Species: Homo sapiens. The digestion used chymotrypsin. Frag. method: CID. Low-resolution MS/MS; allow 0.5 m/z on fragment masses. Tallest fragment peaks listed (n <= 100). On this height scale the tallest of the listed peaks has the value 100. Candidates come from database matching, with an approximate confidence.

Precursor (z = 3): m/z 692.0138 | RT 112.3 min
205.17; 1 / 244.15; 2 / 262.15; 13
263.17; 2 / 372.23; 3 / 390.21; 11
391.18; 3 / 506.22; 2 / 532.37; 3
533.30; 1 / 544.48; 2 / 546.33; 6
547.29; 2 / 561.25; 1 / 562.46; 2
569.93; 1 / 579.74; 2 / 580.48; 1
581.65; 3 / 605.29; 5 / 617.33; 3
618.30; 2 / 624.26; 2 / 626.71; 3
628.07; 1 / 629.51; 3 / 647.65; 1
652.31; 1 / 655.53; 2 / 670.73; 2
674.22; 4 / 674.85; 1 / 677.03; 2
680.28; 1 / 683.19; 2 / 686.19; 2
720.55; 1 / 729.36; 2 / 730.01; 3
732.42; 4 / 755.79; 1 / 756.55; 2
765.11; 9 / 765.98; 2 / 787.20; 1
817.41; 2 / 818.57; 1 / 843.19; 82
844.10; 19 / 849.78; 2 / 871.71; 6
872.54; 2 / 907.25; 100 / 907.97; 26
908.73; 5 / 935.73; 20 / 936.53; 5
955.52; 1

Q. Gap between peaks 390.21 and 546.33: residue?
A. Observed 156.12, residue mass 156.10, matched to arginine (R).

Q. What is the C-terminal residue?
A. The residue is tryptophan (W).

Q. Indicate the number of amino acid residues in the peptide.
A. Residues: 22.

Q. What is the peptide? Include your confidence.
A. ARC[Carbamidomethyl]SGIASAAAAAVEAARGAGW
Match probability: 0.99

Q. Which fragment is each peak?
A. 262.15 y2, 372.23 y4-H2O, 390.21 y4, 391.18 y4 iso1, 532.37 b5, 546.33 y5, 547.29 y5 iso1, 617.33 y6, 629.51 b14^2, 729.36 b16^2, 765.11 b17^2, 843.19 b18^2, 871.71 b19^2, 907.25 b20^2, 935.73 b21^2